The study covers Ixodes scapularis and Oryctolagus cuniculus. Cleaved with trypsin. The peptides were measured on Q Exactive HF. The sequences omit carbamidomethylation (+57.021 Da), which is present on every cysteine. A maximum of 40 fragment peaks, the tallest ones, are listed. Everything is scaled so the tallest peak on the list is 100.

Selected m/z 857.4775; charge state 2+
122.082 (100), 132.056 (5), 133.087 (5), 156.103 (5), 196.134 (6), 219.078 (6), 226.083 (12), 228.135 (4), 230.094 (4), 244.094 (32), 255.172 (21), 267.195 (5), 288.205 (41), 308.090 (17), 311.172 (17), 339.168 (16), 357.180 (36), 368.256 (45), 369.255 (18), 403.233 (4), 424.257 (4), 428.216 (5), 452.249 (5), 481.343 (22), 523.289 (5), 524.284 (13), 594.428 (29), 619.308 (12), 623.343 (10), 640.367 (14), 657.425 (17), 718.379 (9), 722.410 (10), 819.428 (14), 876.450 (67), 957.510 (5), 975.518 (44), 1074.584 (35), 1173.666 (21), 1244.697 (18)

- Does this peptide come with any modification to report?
  No reportable modification.

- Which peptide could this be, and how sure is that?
  #1 ENLIAVVVGTVTDDLR (0.99)

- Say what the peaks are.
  [(876.450, "y8"), (975.518, "y9"), (288.205, "y2"), (357.180, "b3"), (1074.584, "y10"), (244.094, "b2"), (1173.666, "y11"), (1244.697, "y12"), (369.255, "int(AVVV)"), (339.168, "b3-18"), (819.428, "y7"), (640.367, "b6"), (226.083, "b2-18"), (619.308, "y5"), (722.410, "b7-17"), (623.343, "b6-17"), (718.379, "y6"), (523.289, "b5-18"), (452.249, "b4-18"), (957.510, "y9-18"), (228.135, "int(NL)"), (403.233, "y3")]

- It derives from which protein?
  Large ribosomal subunit protein eL18 (RpL18, Q4PM04, Ixodes scapularis), residues 76 to 91 (not unique: other genes encoding it, 2).